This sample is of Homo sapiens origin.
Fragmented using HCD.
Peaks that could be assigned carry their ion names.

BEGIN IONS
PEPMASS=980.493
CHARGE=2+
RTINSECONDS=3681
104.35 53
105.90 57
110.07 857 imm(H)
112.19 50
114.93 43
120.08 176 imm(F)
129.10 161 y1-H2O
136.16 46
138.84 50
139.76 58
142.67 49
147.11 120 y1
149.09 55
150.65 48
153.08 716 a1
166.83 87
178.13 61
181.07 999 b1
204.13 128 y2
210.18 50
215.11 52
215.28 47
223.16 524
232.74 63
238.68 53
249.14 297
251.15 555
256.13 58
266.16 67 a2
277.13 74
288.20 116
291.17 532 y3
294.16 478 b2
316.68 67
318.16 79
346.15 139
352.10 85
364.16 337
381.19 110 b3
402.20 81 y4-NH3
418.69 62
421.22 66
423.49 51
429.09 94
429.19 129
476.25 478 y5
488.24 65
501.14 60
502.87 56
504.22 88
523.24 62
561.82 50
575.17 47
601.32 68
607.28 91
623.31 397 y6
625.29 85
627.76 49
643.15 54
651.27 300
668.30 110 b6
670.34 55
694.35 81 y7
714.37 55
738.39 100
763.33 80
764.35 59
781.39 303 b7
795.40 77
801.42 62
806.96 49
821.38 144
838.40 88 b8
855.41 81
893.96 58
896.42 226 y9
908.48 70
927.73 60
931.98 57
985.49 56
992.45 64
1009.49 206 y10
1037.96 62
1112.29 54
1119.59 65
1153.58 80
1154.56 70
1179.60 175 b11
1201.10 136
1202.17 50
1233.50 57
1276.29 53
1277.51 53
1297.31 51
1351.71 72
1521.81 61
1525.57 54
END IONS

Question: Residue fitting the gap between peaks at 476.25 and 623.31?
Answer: Observed difference: 147.06. Matching residue: phenylalanine (F). Residue mass: 147.07.

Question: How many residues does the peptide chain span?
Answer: Its length is 19 residues.

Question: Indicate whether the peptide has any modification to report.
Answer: Yes; carbamylation on the N-terminus.

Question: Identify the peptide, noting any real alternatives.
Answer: (carb)-HLSTGELGIIDSAFGQSGK
Conf.: very high

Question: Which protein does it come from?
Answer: Selenocysteine-specific elongation factor (EEFSEC, P57772), residues 509 to 527.